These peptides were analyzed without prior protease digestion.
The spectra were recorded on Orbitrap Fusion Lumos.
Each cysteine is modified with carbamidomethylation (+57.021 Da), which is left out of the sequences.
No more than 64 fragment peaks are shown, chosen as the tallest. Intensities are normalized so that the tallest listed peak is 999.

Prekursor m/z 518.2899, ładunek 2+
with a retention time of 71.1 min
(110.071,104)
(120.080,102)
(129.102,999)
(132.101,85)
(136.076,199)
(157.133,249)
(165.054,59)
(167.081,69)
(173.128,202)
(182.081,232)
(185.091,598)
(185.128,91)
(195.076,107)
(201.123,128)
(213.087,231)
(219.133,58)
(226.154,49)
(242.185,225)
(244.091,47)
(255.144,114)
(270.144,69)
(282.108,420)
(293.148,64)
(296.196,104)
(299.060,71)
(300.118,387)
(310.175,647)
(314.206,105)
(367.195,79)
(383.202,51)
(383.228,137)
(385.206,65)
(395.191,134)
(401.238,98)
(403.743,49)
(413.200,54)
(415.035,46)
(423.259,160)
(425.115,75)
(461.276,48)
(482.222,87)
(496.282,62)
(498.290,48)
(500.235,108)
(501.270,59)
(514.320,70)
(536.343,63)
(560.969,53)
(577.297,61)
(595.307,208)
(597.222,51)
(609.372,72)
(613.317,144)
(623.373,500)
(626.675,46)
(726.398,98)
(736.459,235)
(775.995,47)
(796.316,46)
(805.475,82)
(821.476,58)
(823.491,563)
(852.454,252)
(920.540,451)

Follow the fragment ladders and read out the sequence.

Neutral precursor mass: 1034.565 Da, from m/z 518.2899 at charge 2+.

y series | from C-terminus | start H2O + H+ (19.018):
y1 182.081: +163.063 = Y
y2 310.175: +128.094 = K
y3 423.259: +113.084 = L/I
y4 536.343: +113.084 = L/I
y5 623.373: +87.030 = S
y6 736.459: +113.086 = L/I
y7 823.491: +87.032 = S
y8 920.540: +97.049 = P
Between the last y ion and the whole peptide (MH+): 115.03 = D

In the b series, reading runs from the N-terminus and begins at a proton (1.007):
b2 213.087: +212.080 = a gap, perhaps D + P
b3 300.118: +87.031 = S
b4 413.200: +113.082 = L/I
b5 500.235: +87.035 = S
b6 613.317: +113.082 = L/I
b7 726.398: +113.081 = L/I
Between the last b ion and the whole peptide (MH+ - H2O): 291.16 = a gap, perhaps K + Y

Peptide: DPSLSLIKY | calculated mass: 1034.565 Da. The steps do not tell L from I, so the letters chosen there are not shown by the ladders.

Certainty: 99%
Assignments:
- y2+, 310.18
- a2+, 185.09
- y7+, 823.49
- y5+, 623.37
- y8+, 920.54
- b3-H2O+, 282.11
- b3+, 300.12
- y6+, 736.46
- y1+, 182.08
- b2+, 213.09
- int. IK, 242.19
- b6-H2O+, 595.31
- int. SL-CO, 173.13
- imm(Y), 136.08
- y3+, 423.26
- b6+, 613.32
- b4-H2O+, 395.19
- int. SL, 201.12
- b5+, 500.24
- b2-H2O+, 195.08
- int. LSL, 314.21
- int. LSL-H2O, 296.20
- b7+, 726.40
- int. SLSL, 401.24
- b5-H2O+, 482.22
- y7-H2O+, 805.48
- a4+, 385.21
- y2-NH3+, 293.15
- y4+, 536.34
- b4+, 413.20
- int. PSLSL, 498.29